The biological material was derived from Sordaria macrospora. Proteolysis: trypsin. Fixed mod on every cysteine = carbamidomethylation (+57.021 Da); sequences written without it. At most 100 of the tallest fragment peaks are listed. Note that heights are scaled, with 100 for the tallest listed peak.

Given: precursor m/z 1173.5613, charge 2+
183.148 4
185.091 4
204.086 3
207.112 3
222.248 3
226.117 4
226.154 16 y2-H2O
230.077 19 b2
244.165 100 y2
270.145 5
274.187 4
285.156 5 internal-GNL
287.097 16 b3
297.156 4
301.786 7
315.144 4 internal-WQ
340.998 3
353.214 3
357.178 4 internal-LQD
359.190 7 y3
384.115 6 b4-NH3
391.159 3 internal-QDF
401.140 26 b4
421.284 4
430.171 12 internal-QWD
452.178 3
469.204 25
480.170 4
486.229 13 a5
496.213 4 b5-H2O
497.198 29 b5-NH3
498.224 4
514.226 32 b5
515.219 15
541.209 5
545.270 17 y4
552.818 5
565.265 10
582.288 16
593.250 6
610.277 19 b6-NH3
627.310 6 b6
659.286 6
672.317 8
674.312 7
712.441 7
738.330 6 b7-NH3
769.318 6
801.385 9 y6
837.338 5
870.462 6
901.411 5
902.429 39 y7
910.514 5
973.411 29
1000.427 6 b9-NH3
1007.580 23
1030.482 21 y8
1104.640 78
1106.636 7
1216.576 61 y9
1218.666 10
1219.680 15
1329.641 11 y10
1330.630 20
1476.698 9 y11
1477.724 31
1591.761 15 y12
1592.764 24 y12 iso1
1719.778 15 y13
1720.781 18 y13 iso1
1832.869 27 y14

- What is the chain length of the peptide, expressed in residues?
  19 residues.

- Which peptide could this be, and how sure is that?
  NDGNLLQDFIWQTQQWDPK (near certain, 99%)